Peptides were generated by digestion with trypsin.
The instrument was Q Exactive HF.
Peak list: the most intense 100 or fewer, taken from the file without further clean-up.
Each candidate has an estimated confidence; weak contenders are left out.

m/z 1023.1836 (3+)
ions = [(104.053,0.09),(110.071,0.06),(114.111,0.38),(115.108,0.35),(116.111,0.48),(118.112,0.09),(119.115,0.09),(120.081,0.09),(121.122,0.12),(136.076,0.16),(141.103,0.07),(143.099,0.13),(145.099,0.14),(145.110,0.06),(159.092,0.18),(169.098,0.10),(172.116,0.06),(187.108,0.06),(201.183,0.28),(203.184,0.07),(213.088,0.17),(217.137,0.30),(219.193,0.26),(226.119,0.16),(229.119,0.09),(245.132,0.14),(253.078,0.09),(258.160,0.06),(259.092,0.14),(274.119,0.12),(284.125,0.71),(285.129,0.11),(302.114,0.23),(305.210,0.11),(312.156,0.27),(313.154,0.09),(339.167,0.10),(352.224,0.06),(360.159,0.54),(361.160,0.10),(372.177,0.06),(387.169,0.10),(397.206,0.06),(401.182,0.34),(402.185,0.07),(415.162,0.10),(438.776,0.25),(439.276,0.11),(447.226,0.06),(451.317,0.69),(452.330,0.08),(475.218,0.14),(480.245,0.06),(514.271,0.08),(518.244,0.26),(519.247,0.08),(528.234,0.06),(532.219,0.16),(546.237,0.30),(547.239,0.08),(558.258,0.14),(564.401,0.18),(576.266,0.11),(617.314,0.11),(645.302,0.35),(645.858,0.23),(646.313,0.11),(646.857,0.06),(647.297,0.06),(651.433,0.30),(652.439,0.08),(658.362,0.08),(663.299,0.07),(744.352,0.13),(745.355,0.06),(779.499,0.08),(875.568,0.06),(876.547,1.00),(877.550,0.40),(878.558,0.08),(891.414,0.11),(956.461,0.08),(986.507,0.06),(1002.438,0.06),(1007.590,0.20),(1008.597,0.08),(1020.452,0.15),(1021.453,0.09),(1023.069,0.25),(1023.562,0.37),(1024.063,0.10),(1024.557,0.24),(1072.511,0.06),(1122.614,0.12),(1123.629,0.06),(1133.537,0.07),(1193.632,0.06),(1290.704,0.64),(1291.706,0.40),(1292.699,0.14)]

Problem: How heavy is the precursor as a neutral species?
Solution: 3066.529 Da, where the mass equals 3 times (m/z − 1.00728).

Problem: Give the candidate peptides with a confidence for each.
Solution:
1. MIDWVPDVYTSVEELPADMPQSLK[+304.2054] (confidence 0.99)

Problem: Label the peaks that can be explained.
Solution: 104.053: M immonium, 114.111: reporter ion, 115.108: reporter ion, 116.111: reporter ion, 118.112: reporter ion, 119.115: reporter ion, 121.122: reporter ion, 136.076: Y immonium, 141.103: int. PA-CO, 159.092: W immonium, 169.098: int. PA, 187.108: int. SV, 213.088: int. PD, 217.137: a2, 226.119: int. PQ, 229.119: int. ID, 245.132: b2, 259.092: int. EE, 274.119: int. DW-CO, 284.125: int. PAD, 285.129: int. PAD M+1, 302.114: int. DW, 305.210: intact tag, 312.156: int. VPD, 360.159: b3, 361.160: b3 M+1, 372.177: int. EEL, 397.206: int. LPAD, 401.182: int. DWV, 402.185: int. DWV M+1, 415.162: int. PADM, 438.776: y5++, 439.276: y5++ M+1, 451.317: y1, 475.218: int. PDVY, 518.244: a4, 519.247: a4 M+1, 528.234: b4-H2O, 546.237: b4, 547.239: b4 M+1, 564.401: y2, 576.266: int. PDVYT, 617.314: a5, 645.302: b5, 645.858: y9++, 651.433: y3, 652.439: y3 M+1, 663.299: int. PDVYTS, 779.499: y4, 876.547: y5, 877.550: y5 M+1, 878.558: y5 M+2, 956.461: b8, 1007.590: y6, 1008.597: y6 M+1, 1122.614: y7, 1193.632: y8, 1290.704: y9, 1291.706: y9 M+1, 1292.699: y9 M+2

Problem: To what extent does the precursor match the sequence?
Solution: m/z calculated: 1023.1818. Resulting error: +1.7 ppm.